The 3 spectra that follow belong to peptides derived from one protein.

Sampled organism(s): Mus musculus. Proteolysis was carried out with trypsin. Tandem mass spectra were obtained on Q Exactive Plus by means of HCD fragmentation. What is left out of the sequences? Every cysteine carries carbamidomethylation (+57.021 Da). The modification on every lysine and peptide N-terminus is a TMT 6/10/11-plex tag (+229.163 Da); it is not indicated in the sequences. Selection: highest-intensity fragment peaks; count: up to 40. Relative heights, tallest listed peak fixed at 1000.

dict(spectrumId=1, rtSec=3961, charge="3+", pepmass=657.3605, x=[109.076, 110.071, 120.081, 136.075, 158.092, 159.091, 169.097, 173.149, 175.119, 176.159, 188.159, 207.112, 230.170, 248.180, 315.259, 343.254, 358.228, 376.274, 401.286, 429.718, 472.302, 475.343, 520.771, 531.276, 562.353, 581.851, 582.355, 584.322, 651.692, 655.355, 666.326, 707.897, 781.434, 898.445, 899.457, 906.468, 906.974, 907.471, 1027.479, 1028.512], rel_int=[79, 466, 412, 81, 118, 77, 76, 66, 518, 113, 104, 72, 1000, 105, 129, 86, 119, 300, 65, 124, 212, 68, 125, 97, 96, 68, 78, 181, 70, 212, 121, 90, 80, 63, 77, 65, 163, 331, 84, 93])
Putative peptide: QLKDEQDVFSFR
Reliability: firm
Other possibilities: none
Peak annotations:
230.17 whole tag
175.12 y1
120.08 imm. F
472.30 b4++
655.36 y5
358.23 b1
158.09 y1-NH3
707.90 b8++
1027.48 y8
781.43 b9++
651.69 precursor-NH3+++
898.45 y7

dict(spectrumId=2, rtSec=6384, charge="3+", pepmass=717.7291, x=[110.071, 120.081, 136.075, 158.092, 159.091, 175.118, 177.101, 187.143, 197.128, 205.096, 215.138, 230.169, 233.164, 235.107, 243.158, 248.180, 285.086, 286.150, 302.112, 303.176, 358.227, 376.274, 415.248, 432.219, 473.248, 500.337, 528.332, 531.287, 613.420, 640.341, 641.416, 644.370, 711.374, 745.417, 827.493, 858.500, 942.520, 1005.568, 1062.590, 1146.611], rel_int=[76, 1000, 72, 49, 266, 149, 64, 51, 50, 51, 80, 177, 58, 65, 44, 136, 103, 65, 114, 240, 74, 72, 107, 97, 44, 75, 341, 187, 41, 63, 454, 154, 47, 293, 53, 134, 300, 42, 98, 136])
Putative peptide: QGLIWDFGFLTLVEQR
Reliability: firm
Other possibilities: none
Peak annotations:
120.08 imm. F
641.42 b4
528.33 b3
942.52 b6
745.42 y6
159.09 imm. W
303.18 y2
531.29 y4
230.17 whole tag
644.37 y5
175.12 y1
1146.61 b8
858.50 y7
302.11 int(WD)
415.25 b2
1062.59 y9
432.22 y3
215.14 int(LT)
500.34 a3
358.23 b1
286.15 y2-NH3
177.10 int(FG-CO)
827.49 b5
205.10 int(FG)
187.14 int(LT-CO)
197.13 int(LT-H2O)
158.09 y1-NH3
1005.57 y8
613.42 a4

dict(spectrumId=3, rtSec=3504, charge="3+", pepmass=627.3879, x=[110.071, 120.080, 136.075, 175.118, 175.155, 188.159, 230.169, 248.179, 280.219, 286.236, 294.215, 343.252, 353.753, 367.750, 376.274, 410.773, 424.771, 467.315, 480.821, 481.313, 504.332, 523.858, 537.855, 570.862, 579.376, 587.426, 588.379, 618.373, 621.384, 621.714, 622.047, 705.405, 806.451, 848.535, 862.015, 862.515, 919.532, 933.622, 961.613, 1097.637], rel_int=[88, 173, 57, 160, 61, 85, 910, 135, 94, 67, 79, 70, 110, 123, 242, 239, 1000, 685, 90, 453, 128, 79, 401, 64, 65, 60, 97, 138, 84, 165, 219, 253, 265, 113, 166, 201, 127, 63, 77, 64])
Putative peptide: KFNILTSNQK
Reliability: firm
Other possibilities: none
Peak annotations:
424.77 b3++
230.17 whole tag
481.31 b4++
537.86 b5++
806.45 y5
705.41 y4
376.27 y1
622.05 precursor-NH3+++ iso1
120.08 imm. F
621.71 precursor-NH3+++
618.37 y3
504.33 y2
919.53 y6
367.75 b2++
848.54 b3
588.38 b6++
621.38 precursor-H2O+++
294.22 b1++
961.61 b4
579.38 b6-H2O++
933.62 a4
587.43 b1

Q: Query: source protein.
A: Signal transducer and activator of transcription 2 (Stat2, Q9WVL2).

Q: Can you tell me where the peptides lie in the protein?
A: QLKDEQDVFSFR (164-175), KFNILTSNQK (374-383), QGLIWDFGFLTLVEQR (393-408).

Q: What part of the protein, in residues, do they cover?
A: The peptides include 38 of the 923 residues of the protein (4%).